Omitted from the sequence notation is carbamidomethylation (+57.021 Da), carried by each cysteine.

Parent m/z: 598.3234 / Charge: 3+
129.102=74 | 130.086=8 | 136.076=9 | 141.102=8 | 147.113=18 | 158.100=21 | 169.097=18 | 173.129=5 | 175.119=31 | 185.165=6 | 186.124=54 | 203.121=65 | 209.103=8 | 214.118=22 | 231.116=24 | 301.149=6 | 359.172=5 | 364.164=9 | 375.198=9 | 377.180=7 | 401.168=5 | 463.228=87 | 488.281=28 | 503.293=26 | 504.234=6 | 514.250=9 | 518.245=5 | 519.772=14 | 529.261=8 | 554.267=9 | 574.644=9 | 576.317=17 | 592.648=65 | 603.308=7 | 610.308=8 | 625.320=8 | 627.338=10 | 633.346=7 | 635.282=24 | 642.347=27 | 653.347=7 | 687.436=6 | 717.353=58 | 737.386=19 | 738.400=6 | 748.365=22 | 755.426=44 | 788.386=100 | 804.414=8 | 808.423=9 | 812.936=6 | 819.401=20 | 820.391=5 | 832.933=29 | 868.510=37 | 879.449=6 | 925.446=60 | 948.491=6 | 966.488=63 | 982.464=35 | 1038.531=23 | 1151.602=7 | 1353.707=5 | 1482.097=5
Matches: {"KGDEVLLIHANDIAER": "99%"}
Modified residues: none; Theoretical neutral mass: 1791.9479 Da; Matched intensity: 58%; Source protein: UspA domain-containing protein (NEMVEDRAFT_v1g237392, A7SNQ5); Position in protein: 34-49; Taxon: Nematostella vectensis; Precursor neutral mass: 1791.948 Da
Ions assigned:
129.102=74 <?> | 130.086=8 <?> | 136.076=9 <?> | 141.102=8 <?> | 147.113=18 <?> | 158.100=21 <?> | 169.097=18 <b2-NH3> | 173.129=5 <?> | 175.119=31 <y1> | 185.165=6 <?> | 186.124=54 <b2> | 203.121=65 <?> | 209.103=8 <internal HA> | 214.118=22 <?> | 231.116=24 <?> | 301.149=6 <b3> | 359.172=5 <?> | 364.164=9 <?> | 375.198=9 <y3> | 377.180=7 <?> | 401.168=5 <internal GDEV> | 463.228=87 <y8 2+> | 488.281=28 <y4> | 503.293=26 <b9 2+> | 504.234=6 <?> | 514.250=9 <?> | 518.245=5 <?> | 519.772=14 <y9 2+> | 529.261=8 <b5> | 554.267=9 <?> | 574.644=9 <?> | 576.317=17 <y10 2+> | 592.648=65 <prec-NH3 3+> | 603.308=7 <y5> | 610.308=8 <?> | 625.320=8 <b6-NH3> | 627.338=10 <?> | 633.346=7 <?> | 635.282=24 <?> | 642.347=27 <b6> | 653.347=7 <b12 2+> | 687.436=6 <?> | 717.353=58 <y6> | 737.386=19 <?> | 738.400=6 <b7-NH3> | 748.365=22 <?> | 755.426=44 <b7> | 788.386=100 <y7> | 804.414=8 <y14 2+> | 808.423=9 <?> | 812.936=6 <?> | 819.401=20 <?> | 820.391=5 <?> | 832.933=29 <y15 2+> | 868.510=37 <b8> | 879.449=6 <?> | 925.446=60 <y8> | 948.491=6 <?> | 966.488=63 <?> | 982.464=35 <?> | 1038.531=23 <y9> | 1151.602=7 <y10> | 1353.707=5 <?> | 1482.097=5 <?>

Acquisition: Species: Nematostella vectensis. Enzymatic digestion was performed using trypsin. Which instrument and fragmentation? Q Exactive and HCD.